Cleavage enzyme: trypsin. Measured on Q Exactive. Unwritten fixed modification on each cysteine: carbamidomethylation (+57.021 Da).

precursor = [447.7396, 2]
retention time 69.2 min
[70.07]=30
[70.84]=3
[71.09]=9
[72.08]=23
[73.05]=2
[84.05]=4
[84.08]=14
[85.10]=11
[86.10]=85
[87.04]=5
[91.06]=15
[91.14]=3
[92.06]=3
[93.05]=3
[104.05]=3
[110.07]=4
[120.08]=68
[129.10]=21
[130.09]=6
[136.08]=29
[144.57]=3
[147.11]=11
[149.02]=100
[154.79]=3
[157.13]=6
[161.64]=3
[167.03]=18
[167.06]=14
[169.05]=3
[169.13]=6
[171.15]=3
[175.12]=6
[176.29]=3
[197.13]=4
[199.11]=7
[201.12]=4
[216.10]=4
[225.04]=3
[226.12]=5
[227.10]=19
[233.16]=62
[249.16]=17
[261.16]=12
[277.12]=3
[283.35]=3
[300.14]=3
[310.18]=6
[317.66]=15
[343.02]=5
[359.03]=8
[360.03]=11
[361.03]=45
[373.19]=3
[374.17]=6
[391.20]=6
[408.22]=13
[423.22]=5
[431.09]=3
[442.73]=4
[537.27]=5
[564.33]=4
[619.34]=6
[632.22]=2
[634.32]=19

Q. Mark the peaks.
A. y1+ at 147.11, y3+ at 408.22, y4+ at 537.27, y5++ at 317.66, y6++ at 391.20, b2+ at 261.16, b5+ at 634.32, y1-H2O+ at 129.10, y1-NH3+ at 130.09, a2+ at 233.16, int PE-CO at 199.11, int PE at 227.10, int EF at 277.12, int FPE at 374.17, imm. P at 70.07, imm. E-H2O at 84.05, imm. K-NH3 at 84.08, imm. L/I at 86.10, imm. F at 120.08

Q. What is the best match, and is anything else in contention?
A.
1) LFPEFNK | 99%

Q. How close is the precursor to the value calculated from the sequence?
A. The theoretical m/z is 447.7396, which gives an error of -0.1 ppm.

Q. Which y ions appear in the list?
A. y1, y3, y4, y5 and y6.

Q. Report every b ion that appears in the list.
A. b2 and b5.